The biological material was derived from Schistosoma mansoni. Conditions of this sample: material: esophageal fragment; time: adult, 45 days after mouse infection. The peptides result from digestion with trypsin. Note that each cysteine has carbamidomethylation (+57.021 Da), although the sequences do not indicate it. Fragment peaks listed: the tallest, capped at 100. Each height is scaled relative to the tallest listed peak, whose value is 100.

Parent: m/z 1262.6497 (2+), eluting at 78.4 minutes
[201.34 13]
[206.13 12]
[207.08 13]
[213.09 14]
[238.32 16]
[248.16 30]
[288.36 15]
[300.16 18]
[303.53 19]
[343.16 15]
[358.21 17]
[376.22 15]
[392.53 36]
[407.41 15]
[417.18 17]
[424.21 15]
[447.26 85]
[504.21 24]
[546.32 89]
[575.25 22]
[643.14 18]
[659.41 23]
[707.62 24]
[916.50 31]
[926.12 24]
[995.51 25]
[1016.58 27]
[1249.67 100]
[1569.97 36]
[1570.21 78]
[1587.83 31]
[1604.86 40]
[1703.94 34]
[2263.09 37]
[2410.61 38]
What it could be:
1) AVESYDGVVQNISFVQEIVAQTK (90%)
Modified residues: none; Chemical formula: C112H178N28O38; Monoisotopic mass: 2523.2857 Da; Matched intensity: 48%; Backbone bonds with an ion: 10 of 22; From protein: Caprin-1 (G4VEP8); Protein positions: 52-74; Measured neutral mass: 2523.285 Da
Ions assigned:
y11 1249.67
y5 546.32
y4 447.26
y14 1604.86
y15 1703.94
y8 916.50
y14-NH3 1587.83
y2 248.16
y6 659.41
b3 300.16
y3-H2O 358.21
y3 376.22